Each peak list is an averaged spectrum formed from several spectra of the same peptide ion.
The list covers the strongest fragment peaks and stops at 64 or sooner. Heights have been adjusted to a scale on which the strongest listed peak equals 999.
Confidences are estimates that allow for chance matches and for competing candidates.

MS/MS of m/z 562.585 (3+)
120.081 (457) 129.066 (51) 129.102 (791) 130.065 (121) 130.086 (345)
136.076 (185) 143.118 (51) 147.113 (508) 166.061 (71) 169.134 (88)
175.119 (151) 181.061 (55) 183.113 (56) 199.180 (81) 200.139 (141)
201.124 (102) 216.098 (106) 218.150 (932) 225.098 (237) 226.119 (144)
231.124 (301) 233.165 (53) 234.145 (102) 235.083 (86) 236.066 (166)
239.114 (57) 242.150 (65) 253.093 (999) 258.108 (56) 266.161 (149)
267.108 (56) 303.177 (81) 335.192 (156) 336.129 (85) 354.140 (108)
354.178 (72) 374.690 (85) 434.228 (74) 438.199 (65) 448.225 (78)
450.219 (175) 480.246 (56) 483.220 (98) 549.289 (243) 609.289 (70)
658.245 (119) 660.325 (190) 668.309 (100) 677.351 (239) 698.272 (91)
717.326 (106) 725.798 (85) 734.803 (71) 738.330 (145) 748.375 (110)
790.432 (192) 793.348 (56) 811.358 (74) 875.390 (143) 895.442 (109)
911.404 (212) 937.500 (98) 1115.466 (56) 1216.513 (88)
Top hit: DHTSEQLHEEFDAK (secure)
Share of listed intensity explained: 57%
Order not fixed by the main ion series: D1-H2, S4-Q6, F11-D12
Annotation: 147.113: y1+; 218.150: y2+; 480.246: y4+; 609.289: y5+; 738.330: y6+; 875.390: y7+; 438.199: y7++; 717.326: y12++; 253.093: b2+; 354.140: b3+; 698.272: b6+; 811.358: b7+; 734.803: b12++; 129.102: y1-H2O+; 130.086: y1-NH3+; 200.139: y2-H2O+; 201.124: y2-NH3+; 235.083: b2-H2O+; 336.129: b3-H2O+; 793.348: b7-H2O+; 725.798: b12-H2O++; 225.098: a2+; 239.114: internal-HT; 242.150: internal-QL; 258.108: internal-EQ; 267.108: internal-HE; 120.081: imm. F

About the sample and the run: Organism of origin: Escherichia coli. These are HCD spectra.